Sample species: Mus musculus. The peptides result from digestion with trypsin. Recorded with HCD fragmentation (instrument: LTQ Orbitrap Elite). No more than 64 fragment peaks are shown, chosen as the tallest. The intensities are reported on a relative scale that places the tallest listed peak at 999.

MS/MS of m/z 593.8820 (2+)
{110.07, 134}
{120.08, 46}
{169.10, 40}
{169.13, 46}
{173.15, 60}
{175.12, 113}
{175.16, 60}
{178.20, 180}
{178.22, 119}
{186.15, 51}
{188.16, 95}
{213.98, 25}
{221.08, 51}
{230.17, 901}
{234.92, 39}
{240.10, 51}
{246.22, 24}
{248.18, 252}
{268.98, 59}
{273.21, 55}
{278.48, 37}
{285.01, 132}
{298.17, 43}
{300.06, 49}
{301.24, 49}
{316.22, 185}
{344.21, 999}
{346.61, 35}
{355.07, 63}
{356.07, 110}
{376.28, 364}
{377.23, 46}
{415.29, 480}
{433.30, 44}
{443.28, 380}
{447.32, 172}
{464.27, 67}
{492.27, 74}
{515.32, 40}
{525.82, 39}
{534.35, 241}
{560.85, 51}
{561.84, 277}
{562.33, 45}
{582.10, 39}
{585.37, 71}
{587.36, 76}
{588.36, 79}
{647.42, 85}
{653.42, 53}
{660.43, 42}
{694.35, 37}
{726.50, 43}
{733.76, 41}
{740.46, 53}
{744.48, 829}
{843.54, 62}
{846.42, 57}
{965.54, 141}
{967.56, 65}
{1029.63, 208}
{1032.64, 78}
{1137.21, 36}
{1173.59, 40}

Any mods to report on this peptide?
Yes. Modification entry: a TMT 6/10/11-plex tag on the N-terminus and a TMT 6/10/11-plex tag on K7.

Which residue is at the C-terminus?
Residue: lysine (K).

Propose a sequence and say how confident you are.
  [TMT6plex]-NVPLSAK[TMT6plex] (secure, 99%)

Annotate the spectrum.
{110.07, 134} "unassigned"
{120.08, 46} "unassigned"
{169.10, 40} "unassigned"
{169.13, 46} "unassigned"
{173.15, 60} "unassigned"
{175.12, 113} "unassigned"
{175.16, 60} "unassigned"
{178.20, 180} "unassigned"
{178.22, 119} "unassigned"
{186.15, 51} "unassigned"
{188.16, 95} "unassigned"
{213.98, 25} "unassigned"
{221.08, 51} "unassigned"
{230.17, 901} "intact tag"
{234.92, 39} "unassigned"
{240.10, 51} "unassigned"
{246.22, 24} "unassigned"
{248.18, 252} "unassigned"
{268.98, 59} "unassigned"
{273.21, 55} "unassigned"
{278.48, 37} "unassigned"
{285.01, 132} "unassigned"
{298.17, 43} "internal PLS"
{300.06, 49} "unassigned"
{301.24, 49} "unassigned"
{316.22, 185} "a(1)"
{344.21, 999} "b(1)"
{346.61, 35} "unassigned"
{355.07, 63} "unassigned"
{356.07, 110} "unassigned"
{376.28, 364} "y(1)"
{377.23, 46} "unassigned"
{415.29, 480} "a(2)"
{433.30, 44} "unassigned"
{443.28, 380} "b(2)"
{447.32, 172} "y(2)"
{464.27, 67} "unassigned"
{492.27, 74} "unassigned"
{515.32, 40} "unassigned"
{525.82, 39} "unassigned"
{534.35, 241} "y(3)"
{560.85, 51} "unassigned"
{561.84, 277} "unassigned"
{562.33, 45} "unassigned"
{582.10, 39} "unassigned"
{585.37, 71} "p-NH3(2+)"
{587.36, 76} "unassigned"
{588.36, 79} "unassigned"
{647.42, 85} "y(4)"
{653.42, 53} "b(4)"
{660.43, 42} "unassigned"
{694.35, 37} "unassigned"
{726.50, 43} "unassigned"
{733.76, 41} "unassigned"
{740.46, 53} "b(5)"
{744.48, 829} "y(5)"
{843.54, 62} "y(6)"
{846.42, 57} "unassigned"
{965.54, 141} "unassigned"
{967.56, 65} "unassigned"
{1029.63, 208} "unassigned"
{1032.64, 78} "unassigned"
{1137.21, 36} "unassigned"
{1173.59, 40} "unassigned"

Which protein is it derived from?
Myosin-binding protein C, slow-type (Mybpc1, A0A571BEN1), residues 496 to 502.

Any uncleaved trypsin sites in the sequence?
None were missed.